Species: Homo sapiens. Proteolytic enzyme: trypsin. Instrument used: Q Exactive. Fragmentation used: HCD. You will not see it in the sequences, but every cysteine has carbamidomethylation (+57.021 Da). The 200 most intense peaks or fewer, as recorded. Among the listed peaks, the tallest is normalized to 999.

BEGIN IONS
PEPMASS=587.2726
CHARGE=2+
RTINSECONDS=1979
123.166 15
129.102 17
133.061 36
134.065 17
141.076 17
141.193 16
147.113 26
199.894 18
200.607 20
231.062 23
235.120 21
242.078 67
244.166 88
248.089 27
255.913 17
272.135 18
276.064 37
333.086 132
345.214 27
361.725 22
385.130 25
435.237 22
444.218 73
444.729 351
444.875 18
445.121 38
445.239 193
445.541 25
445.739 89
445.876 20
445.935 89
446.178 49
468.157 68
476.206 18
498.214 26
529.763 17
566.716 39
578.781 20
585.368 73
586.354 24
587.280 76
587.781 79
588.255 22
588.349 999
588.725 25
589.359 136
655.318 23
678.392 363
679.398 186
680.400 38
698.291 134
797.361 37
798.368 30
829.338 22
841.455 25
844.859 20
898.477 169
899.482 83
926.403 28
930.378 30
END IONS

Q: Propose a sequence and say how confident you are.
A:
* DCGYPHVTPK 0.99

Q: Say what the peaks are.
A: y1 at 147.113 | y2 at 244.166 | y3 at 345.214 | y6 at 678.392 | y7 at 841.455 | y8 at 898.477 | y9(2+) at 529.763 | b2 at 276.064 | b3 at 333.086 | b7 at 829.338 | b8 at 930.378 | y1-H2O at 129.102 | internal PHVT at 435.237 | y6 isotope at 679.398 | y6 2nd isotope at 680.400 | y8 isotope at 899.482

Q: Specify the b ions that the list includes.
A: b2, b3, b7 and b8.